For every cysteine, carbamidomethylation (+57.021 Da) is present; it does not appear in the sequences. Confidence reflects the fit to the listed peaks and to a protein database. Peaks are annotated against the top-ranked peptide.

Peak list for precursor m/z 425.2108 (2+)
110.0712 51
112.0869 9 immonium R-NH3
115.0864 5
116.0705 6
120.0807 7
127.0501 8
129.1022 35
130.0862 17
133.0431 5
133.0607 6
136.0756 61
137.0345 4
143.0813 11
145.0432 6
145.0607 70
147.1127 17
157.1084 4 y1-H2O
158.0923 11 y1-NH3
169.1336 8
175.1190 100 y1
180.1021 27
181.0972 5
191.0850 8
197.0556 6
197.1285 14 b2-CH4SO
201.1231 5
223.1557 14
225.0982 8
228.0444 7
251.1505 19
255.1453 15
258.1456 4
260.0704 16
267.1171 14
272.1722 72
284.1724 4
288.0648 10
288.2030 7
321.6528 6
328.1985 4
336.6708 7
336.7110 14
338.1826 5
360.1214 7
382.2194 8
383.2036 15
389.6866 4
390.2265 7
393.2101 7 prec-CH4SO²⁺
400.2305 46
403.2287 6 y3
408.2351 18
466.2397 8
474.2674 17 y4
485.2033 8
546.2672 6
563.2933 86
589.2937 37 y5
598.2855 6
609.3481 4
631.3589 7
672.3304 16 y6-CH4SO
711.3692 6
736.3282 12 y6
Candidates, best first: {"LM[+15.9949]DAVER": "98%"}
Molecular formula: C34H60N10O13S | Calculated mass: 848.4062 Da | Explained intensity: 22% | Bond coverage: 5 of 6 | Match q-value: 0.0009 | Protein's organism: Dehalobacter restrictus | Measured neutral mass: 848.407 Da | Order not shown by the fragments: V5-E6

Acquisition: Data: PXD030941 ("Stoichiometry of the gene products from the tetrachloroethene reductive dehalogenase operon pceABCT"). The biological source of the sample is Dehalobacter restrictus. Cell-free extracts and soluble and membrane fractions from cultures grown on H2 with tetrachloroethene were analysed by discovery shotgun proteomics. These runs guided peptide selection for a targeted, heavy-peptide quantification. The enzyme used for digestion was trypsin. Spectra were recorded on Orbitrap Exploris 480 using HCD fragmentation.